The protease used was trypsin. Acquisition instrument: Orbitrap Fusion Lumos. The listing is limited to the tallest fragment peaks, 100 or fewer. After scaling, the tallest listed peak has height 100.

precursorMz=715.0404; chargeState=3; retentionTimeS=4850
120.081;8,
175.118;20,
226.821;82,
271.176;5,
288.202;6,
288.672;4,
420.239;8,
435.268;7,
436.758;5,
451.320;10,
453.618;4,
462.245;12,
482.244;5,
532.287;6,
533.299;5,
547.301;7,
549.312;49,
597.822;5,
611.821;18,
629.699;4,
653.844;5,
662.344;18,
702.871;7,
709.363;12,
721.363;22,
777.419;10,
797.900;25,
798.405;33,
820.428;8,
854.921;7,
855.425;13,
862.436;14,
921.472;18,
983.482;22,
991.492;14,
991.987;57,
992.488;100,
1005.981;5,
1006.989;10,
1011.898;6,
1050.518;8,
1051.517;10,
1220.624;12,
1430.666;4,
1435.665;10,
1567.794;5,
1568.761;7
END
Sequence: [+304.2071]-DRFAEGLETVGDNFLR
Conf.: 0.99
Modifications: a TMTpro tag on the N-terminus
Intensity explained: 51%
Bond coverage: 11 of 15
Measured neutral mass: 2142.099 Da
Peak labels: 175.118 (y1); 288.202 (y2); 435.268 (y3); 549.312 (y4); 721.363 (y6); 820.428 (y7); 921.472 (y8); 1050.518 (y9); 1220.624 (y11); 862.436 (y15^2); 420.239 (b1); 288.672 (b2^2); 462.245 (b5^2); 547.301 (b7^2); 611.821 (b8^2); 662.344 (b9^2); 797.900 (b12^2); 854.921 (b13^2); 271.176 (y2-NH3); 532.287 (y4-NH3); 777.419 (b4-NH3); 482.244 (b6-NH3^2); 702.871 (b10-H2O^2); 709.363 (parent-NH3^3); 120.081 (imm F); 798.405 (b12^2 iso1); 855.425 (b13^2 iso1); 1051.517 (y9 iso1)